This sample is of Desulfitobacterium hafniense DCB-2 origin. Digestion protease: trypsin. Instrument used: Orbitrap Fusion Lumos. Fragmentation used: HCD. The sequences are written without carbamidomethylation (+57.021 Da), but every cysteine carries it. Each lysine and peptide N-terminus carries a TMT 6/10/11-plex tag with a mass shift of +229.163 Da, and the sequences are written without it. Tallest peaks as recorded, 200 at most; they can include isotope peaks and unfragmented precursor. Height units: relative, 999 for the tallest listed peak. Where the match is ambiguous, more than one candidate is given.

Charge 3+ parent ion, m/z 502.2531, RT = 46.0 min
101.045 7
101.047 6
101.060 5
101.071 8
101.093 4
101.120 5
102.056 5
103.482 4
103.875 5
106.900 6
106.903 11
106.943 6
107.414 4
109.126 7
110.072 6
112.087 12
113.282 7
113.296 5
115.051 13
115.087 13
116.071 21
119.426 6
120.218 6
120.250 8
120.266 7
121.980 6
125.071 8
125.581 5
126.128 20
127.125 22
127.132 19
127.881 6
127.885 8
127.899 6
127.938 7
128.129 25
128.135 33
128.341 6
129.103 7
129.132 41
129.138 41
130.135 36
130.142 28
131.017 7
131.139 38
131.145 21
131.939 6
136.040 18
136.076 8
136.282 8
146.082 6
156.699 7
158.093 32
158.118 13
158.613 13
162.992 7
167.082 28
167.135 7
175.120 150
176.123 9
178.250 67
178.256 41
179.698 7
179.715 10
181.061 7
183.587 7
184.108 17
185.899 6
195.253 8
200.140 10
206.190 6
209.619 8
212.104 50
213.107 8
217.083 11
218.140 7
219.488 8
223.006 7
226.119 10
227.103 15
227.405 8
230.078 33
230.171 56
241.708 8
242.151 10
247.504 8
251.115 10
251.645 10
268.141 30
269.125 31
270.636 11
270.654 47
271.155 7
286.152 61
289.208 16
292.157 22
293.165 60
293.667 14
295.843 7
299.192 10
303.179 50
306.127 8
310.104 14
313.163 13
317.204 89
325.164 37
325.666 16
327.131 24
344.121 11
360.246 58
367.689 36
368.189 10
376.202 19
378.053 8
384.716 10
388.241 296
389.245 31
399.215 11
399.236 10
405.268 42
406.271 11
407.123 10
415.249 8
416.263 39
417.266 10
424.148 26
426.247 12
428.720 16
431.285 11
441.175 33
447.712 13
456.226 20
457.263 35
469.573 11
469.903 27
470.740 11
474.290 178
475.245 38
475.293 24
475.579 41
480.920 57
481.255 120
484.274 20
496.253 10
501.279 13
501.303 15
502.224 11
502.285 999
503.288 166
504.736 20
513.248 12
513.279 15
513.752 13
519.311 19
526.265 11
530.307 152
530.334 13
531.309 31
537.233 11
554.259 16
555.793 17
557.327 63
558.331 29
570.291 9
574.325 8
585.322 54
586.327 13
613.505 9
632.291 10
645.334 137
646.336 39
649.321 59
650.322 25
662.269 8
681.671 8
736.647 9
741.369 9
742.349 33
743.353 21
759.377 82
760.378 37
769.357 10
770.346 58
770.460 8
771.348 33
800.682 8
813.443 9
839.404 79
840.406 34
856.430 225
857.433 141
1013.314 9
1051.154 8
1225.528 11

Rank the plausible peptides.
SANM(ox)PNDNIQR 0.99

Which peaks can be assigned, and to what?
388.241,b2
856.430,y7
474.290,a3
530.307,y4
175.120,y1
857.433,y7 M+1
645.334,y5
317.204,b1
759.377,y6
839.404,y7-NH3
286.152,y2-NH3
649.321,b4
360.246,a2
480.920,precursor-CH4SO^3
230.171,cleaved tag
585.322,b4-CH4SO
303.179,y2
212.104,internal-PN
129.132,reporter ion
129.138,reporter ion
416.263,y3
646.336,y5 M+1
131.139,reporter ion
760.378,y6 M+1
130.135,reporter ion
840.406,y7-NH3 M+1
742.349,y6-NH3
128.135,reporter ion
441.175,internal-PNDN
230.078,internal-ND
158.093,y1-NH3
389.245,b2 M+1
531.309,y4 M+1
130.142,reporter ion
650.322,b4 M+1
128.129,reporter ion
475.293,a3 M+1
327.131,internal-PND
127.125,reporter ion
743.353,y6-NH3 M+1
131.145,reporter ion
484.274,b3-H2O
126.128,reporter ion
127.132,reporter ion
184.108,internal-PN-CO
554.259,internal-PNDNI
428.720,y7^2
289.208,a1
513.279,y4-NH3
586.327,b4-CH4SO M+1
112.087,imm. R-NH3
344.121,internal-NDN
496.253,precursor-H2O^3
242.151,internal-IQ
399.236,y3-NH3
417.266,y3 M+1
632.291,b4-NH3
176.123,y1 M+1
741.369,y6-H2O
213.107,internal-PN M+1
101.071,imm. Q

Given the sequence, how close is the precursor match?
With a calculated m/z of 502.2507, the error comes to +4.8 ppm.